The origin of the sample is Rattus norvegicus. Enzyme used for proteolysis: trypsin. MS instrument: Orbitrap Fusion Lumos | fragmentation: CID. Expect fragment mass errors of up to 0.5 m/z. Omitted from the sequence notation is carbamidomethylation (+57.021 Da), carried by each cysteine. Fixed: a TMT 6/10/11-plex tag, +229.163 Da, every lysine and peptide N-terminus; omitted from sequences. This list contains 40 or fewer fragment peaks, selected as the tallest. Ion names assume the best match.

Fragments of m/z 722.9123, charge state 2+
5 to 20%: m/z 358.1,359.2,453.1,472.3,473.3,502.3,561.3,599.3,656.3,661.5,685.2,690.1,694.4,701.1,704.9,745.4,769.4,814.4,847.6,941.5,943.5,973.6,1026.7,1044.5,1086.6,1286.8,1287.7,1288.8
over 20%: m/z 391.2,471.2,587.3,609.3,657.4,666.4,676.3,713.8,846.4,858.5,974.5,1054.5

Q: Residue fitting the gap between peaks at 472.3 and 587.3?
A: The step is 115.0; aspartate (D) has residue mass 115.0 and matches it.

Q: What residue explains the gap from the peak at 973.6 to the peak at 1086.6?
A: They sit 113.0 apart, and that matches leucine or isoleucine (L/I) (residue mass 113.1).

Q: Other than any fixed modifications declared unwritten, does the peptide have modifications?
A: No reportable modification.

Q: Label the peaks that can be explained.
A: b1 (359.2); b2 (472.3); y4 (502.3); b3 (587.3); b10^2 (657.4); prec-H2O^2 (713.8); b6 (814.4); y8 (858.5); b7 (943.5); y9 (973.6); b8 (1044.5); y10 (1086.6)

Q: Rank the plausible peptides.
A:
  EIDGGLETIRL (confident, 99%)

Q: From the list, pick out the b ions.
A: b1, b2, b3, b6, b7, b8 and b10.

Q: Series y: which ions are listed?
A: y4, y8, y9 and y10.

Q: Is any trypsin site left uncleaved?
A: Yes, 1; the enzyme did not cut after R10.

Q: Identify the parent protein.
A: Electron transfer flavoprotein subunit beta (Etfb, Q68FU3), residues 165 to 175.